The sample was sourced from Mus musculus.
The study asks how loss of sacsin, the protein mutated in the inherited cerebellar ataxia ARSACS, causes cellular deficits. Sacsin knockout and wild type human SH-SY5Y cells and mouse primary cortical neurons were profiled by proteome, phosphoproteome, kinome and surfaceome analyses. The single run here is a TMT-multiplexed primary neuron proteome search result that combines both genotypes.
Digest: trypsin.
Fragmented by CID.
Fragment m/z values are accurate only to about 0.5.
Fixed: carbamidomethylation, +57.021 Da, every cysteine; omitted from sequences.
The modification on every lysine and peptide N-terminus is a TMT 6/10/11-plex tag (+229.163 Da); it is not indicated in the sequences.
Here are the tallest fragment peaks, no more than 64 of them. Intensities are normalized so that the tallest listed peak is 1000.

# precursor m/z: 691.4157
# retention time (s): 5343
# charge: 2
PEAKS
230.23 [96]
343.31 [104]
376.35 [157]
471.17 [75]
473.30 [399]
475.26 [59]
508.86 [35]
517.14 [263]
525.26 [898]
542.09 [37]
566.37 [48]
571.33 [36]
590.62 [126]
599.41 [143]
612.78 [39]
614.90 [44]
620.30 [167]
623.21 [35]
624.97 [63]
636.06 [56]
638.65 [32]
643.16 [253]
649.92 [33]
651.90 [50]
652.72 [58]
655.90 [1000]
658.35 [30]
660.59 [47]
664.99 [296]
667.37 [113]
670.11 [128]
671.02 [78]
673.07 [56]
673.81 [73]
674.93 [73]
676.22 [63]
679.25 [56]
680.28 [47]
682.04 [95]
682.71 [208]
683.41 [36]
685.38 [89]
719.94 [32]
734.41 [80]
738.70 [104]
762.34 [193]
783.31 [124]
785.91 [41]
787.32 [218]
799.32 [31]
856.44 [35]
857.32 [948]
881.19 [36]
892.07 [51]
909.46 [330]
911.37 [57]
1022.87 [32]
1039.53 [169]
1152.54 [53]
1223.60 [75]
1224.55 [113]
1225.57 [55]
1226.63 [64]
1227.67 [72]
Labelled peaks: 343.31 = b1; 376.35 = y1; 471.17 = b2; 473.30 = y2; 571.33 = a3; 599.41 = b3; 620.30 = y3; 682.71 = parent-H2O++; 734.41 = a4; 762.34 = b4; 783.31 = y4; 909.46 = b5; 911.37 = y5; 1039.53 = y6
Suggested sequence: LQQYFPK
Estimated confidence: 99%
Modified residues: only the fixed ones
Error: -0.2 ppm
Intensity explained: 26%
Bond coverage: 6 of 6
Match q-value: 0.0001
Protein's organism: Mus musculus
Observed mass: 1380.817 Da
Stretches of unproven order: none